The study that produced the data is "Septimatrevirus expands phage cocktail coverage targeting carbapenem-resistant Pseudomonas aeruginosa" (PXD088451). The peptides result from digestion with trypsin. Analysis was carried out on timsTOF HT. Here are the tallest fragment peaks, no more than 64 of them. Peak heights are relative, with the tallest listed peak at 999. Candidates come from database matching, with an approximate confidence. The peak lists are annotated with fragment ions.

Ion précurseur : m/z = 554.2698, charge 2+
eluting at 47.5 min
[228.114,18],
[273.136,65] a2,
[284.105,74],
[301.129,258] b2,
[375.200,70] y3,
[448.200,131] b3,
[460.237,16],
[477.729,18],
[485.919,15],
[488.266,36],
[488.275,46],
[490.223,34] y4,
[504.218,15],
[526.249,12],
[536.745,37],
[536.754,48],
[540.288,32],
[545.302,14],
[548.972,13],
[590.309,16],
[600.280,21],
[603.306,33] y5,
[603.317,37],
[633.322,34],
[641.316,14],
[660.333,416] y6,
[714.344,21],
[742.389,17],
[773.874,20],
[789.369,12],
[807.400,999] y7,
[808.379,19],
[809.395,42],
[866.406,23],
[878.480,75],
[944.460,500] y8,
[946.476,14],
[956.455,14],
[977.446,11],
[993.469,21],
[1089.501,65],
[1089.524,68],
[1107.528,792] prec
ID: YHFGLDAER
Probability: 99%
Next best: none found
Modifications: none | Chemical formula: C50H70N14O15 | Calculated mass: 1106.5145 Da | Error: +9.5 ppm | Explained intensity: 78% | Bonds covered: 6 of 8 | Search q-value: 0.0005 | Measured neutral mass: 1106.525 Da | Order not fixed by the main ion series: A7-R9